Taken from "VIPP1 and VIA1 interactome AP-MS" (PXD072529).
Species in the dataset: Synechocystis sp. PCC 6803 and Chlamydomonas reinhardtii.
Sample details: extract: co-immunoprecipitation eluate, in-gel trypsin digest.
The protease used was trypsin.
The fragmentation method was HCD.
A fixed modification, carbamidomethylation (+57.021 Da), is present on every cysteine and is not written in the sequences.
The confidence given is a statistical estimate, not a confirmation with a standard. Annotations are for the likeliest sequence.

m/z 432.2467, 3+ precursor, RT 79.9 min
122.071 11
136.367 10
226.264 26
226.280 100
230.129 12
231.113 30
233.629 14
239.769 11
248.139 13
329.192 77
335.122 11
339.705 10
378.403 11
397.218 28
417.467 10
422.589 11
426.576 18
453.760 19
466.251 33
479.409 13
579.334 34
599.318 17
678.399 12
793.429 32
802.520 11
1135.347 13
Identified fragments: 233.629 y4(2+), 248.139 a2, 329.192 y3, 339.705 y6(2+), 397.218 y7(2+), 453.760 y8(2+), 466.251 y4, 579.334 y5, 599.318 b5-H2O, 678.399 y6, 793.429 y7
Shortlist:
1) QFIIDVLHPGR (prob. 0.99)
PTMs: none
Calculated monoisotopic mass: 1293.7194 Da
Share of listed intensity explained: 49%
Backbone bonds with an ion: 6 of 10
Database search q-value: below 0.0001
Protein match: 40S ribosomal protein S24 (CHLRE_10g456200v5, A8I0I1)
Species: Chlamydomonas reinhardtii